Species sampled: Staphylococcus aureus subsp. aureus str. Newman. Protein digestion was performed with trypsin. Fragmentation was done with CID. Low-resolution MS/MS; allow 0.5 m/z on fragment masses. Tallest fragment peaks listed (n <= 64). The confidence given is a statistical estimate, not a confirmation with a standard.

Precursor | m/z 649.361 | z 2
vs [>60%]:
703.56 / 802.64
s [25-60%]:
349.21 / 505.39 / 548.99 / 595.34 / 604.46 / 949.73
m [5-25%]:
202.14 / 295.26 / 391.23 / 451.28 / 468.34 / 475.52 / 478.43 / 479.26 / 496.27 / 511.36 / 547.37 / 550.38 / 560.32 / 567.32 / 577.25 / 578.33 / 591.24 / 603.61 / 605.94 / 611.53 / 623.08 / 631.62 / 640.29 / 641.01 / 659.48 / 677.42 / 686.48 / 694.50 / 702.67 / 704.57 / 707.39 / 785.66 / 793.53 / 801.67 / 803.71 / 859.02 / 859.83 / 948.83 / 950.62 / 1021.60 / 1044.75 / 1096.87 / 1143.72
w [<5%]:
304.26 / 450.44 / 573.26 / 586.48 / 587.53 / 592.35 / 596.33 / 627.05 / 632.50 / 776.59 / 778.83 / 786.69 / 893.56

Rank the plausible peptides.
SNFFVVVNHVK[Label:13C(6)15N(2)]
Certainty: 0.99
Next best: none

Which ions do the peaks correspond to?
391.23: y3 +HVK[Label:13C(6)15N(2)] | 505.39: y4 +N | 604.46: y5 +V | 703.56: y6 +V | 802.64: y7 +V | 949.73: y8 +F | 475.52: y8 2+ | 1096.87: y9 +F | 548.99: y9 2+ | 605.94: y10 2+ +N | 202.14: b2 +SN | 349.21: b3 +F | 496.27: b4 +F | 595.34: b5 +V | 694.50: b6 +V | 793.53: b7 +V | 1044.75: b9 +NH | 1143.72: b10 +V | 586.48: y5-H2O | 686.48: y6-NH3 | 785.66: y7-NH3 | 478.43: b4-H2O | 479.26: b4-NH3 | 578.33: b5-NH3 | 677.42: b6-NH3 | 776.59: b7-NH3 | 468.34: a4 | 640.29: parent-H2O 2+ | 596.33: b5 M+1 | 704.57: y6 M+1 | 786.69: y7-NH3 M+1 | 803.71: y7 M+1 | 950.62: y8 M+1

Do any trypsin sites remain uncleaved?
None.

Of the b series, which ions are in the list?
b2, b3, b4, b5, b6, b7, b9 and b10.

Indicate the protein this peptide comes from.
Homoserine dehydrogenase (metL, A0A0H3K8E1), residues 355 to 365.

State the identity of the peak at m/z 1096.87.
The ion observed at m/z 1096.87 is y9. It represents the last 9 residues (FFVVVNHVK), charge 1+.